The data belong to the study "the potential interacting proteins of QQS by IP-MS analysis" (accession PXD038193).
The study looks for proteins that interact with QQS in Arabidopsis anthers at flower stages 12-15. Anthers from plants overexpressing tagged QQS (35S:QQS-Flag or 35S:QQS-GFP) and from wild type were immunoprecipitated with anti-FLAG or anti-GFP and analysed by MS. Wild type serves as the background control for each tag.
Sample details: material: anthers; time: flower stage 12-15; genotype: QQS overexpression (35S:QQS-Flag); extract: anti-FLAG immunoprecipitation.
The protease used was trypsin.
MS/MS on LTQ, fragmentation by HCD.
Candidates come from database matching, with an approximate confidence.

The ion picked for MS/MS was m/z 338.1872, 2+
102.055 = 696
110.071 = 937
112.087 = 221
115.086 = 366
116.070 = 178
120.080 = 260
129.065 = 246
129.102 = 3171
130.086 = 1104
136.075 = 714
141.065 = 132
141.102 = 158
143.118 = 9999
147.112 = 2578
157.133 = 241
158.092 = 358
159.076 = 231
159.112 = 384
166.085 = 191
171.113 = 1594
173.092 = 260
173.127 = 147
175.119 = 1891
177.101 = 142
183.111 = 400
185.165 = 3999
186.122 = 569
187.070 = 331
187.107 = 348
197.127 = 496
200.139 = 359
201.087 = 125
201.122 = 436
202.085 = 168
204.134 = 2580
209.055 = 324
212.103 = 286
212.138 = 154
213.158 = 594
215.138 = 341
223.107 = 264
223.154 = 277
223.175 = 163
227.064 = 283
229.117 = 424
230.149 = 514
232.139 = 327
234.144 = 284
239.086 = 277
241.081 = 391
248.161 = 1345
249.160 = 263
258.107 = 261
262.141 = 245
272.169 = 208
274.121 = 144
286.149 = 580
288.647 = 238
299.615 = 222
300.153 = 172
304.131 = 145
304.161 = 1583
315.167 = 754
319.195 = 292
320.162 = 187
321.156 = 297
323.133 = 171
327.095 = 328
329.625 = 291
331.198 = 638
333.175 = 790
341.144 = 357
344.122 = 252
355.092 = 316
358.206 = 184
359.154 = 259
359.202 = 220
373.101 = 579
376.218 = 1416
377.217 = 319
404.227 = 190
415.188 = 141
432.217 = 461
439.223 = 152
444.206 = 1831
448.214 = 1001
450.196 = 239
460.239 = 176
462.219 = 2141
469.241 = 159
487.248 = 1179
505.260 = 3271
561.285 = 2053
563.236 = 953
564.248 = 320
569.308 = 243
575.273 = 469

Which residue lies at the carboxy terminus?
That is lysine (K).

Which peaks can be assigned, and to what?
102.055,imm E
129.102,y1-H2O+
130.086,y1-NH3+
143.118,a2+
147.112,y1+
171.113,b2+
230.149,y2-H2O+
248.161,y2+
258.107,internal EGA
300.153,b3+
319.195,y3+
358.206,y4-H2O+
359.154,internal EGAT
376.218,y4+
487.248,y5-H2O+
505.260,y5+

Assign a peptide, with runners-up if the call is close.
GIEGATK
Confidence in the match: very likely, 90%

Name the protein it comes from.
Translationally-controlled tumor protein 1 (TCTP1, P31265), residues 113 to 119 (shared; other genes: 1).

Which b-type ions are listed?
b2 and b3.

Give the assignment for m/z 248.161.
The ion observed at m/z 248.161 is y2+. It represents the last 2 residues (TK), charge 1+.